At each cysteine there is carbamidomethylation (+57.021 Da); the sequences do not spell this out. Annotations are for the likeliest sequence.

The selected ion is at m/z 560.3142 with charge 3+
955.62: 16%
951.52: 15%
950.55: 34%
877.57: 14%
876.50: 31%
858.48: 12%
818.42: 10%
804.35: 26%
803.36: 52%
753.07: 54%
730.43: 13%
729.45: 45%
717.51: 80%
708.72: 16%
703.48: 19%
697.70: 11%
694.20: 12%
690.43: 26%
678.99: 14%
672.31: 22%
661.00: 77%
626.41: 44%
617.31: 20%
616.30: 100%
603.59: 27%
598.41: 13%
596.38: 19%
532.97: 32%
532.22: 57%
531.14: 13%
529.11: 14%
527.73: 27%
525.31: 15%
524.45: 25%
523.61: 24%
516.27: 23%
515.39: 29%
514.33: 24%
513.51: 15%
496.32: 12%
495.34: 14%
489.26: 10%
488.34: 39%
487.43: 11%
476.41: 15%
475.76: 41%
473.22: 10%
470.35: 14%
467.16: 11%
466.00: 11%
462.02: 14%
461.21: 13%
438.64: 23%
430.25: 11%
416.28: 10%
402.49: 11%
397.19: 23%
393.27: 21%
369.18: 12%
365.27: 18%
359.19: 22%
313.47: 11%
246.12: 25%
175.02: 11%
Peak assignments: 175.02 (y1 +R) | 246.12 (y2 +A) | 359.19 (y3 +L) | 488.34 (y4 +E) | 616.30 (y5 +Q) | 729.45 (y6 +L) | 876.50 (y7 +F) | 495.34 (y8(2+) +I) | 690.43 (b6) | 803.36 (b7 +I) | 402.49 (b7(2+)) | 950.55 (b8 +F) | 475.76 (b8(2+)) | 532.22 (b9(2+) +L) | 596.38 (b10(2+) +Q) | 661.00 (b11(2+) +E) | 717.51 (b12(2+) +L) | 753.07 (b13(2+) +A) | 672.31 (b6-H2O) | 489.26 (y4+i) | 617.31 (y5+i) | 730.43 (y6+i) | 804.35 (b7+i) | 877.57 (y7+i) | 951.52 (b8+i)
Sequence: RVSPYSIFLQELAR
Reliability: almost certain
Other candidates: n/a
PTMs: none; Formula: C77H123N21O21; Monoisotopic mass: 1677.9202 Da; Mass error: +0.3 ppm; Share of listed intensity explained: 56%; Cleavages seen: 8 of 13; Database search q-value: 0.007; Observed mass: 1677.921 Da; Cleavage: one end was not made by the enzyme; Residues whose order the peaks leave open: R1-S6

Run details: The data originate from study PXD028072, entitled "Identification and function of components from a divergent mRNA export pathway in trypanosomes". Species sampled: Trypanosoma cruzi Dm28c. Experimental condition: strain: Dm28c; genotype: wild type. The digest was prepared with trypsin. Instrument | LTQ Orbitrap XL ETD. Fragments were measured at unit resolution, so match them within 0.5 m/z.